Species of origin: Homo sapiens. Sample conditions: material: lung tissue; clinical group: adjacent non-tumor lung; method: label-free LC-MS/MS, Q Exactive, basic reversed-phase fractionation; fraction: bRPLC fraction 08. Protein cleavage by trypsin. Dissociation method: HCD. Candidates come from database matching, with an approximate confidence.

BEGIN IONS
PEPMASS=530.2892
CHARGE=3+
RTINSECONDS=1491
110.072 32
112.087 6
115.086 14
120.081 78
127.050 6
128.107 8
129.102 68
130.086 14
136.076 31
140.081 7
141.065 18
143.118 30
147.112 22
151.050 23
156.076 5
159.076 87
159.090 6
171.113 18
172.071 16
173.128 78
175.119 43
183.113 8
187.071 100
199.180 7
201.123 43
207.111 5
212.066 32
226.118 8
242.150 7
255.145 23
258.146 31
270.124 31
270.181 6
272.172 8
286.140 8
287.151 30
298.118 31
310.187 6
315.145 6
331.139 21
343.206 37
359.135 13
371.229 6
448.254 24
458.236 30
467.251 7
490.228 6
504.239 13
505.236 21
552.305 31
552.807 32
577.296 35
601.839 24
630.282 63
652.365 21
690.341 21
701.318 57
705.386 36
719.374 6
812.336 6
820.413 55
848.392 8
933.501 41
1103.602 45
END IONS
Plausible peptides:
1. DAVTVGLLDKETATR (0.99)
Formula: C67H117N19O25
Theoretical neutral mass: 1587.8468 Da
Precursor mass error: -0.6 ppm
Taxon: Homo sapiens
Precursor neutral mass: 1587.846 Da
Marked peaks: y1 at 175.119 | y4 at 448.254 | y5 at 577.296 | y6 at 705.386 | y7 at 820.413 | y8 at 933.501 | y8(2+) at 467.251 | y10 at 1103.602 | y10(2+) at 552.305 | y11(2+) at 601.839 | y12(2+) at 652.365 | b2 at 187.071 | b3 at 286.140 | a2 at 159.076 | a3 at 258.146 | int VGL at 270.181 | int AVTV at 371.229 | R-NH3 immonium at 112.087 | y10(2+) 13C at 552.807